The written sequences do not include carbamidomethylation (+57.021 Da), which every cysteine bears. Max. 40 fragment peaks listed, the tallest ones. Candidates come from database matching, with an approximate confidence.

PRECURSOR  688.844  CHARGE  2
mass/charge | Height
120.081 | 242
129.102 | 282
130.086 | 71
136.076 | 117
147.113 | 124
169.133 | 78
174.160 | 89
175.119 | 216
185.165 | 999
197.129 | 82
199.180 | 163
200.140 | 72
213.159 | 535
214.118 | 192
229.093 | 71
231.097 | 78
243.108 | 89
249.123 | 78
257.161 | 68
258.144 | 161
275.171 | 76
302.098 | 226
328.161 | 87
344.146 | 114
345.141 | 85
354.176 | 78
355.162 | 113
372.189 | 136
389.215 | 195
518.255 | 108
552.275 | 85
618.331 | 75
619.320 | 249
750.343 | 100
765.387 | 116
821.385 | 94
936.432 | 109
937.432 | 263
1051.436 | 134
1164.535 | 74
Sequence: VLIDDAMTENQK
Estimated probability: 0.99
Mods: none | Theoretical neutral mass: 1375.6653 Da | Bonds covered: 8 of 11 | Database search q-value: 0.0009 | Protein: serine--tRNA ligase (SerRS, Q9VQL1) | Location: 110-121 | Observed mass: 1375.673 Da | Order taken from the database: V1-L2, M7-T8
Annotated peaks: 129.10 = y1-H2O, 130.09 = y1-NH3, 147.11 = y1, 185.17 = a2, 213.16 = b2, 231.10 = int TE, 243.11 = int NQ, 257.16 = y2-H2O, 258.14 = y2-NH3, 275.17 = y2, 302.10 = int DDA, 344.15 = int IDD, 345.14 = int TEN, 372.19 = y3-NH3, 389.22 = y3, 518.26 = y4, 750.34 = y6, 821.39 = y7, 1051.44 = y9, 1164.54 = y10

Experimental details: The sample was taken from Drosophila melanogaster. The study asks how Drosophila Neuroligin 2 (DNlg2) controls F-actin assembly at the neuromuscular junction. Mass spectrometry was used to find DNlg2-interacting proteins. One experiment used GFP-Trap pull-down of EGFP-tagged DNlg2 against a GFP-only control. The other used GST pull-downs of the extracellular and intracellular DNlg2 fragments incubated with adult fly head lysate. Sample conditions: extract: affinity pull-down. The peptides result from digestion with trypsin. Tandem mass spectra were obtained on Q Exactive by means of HCD fragmentation.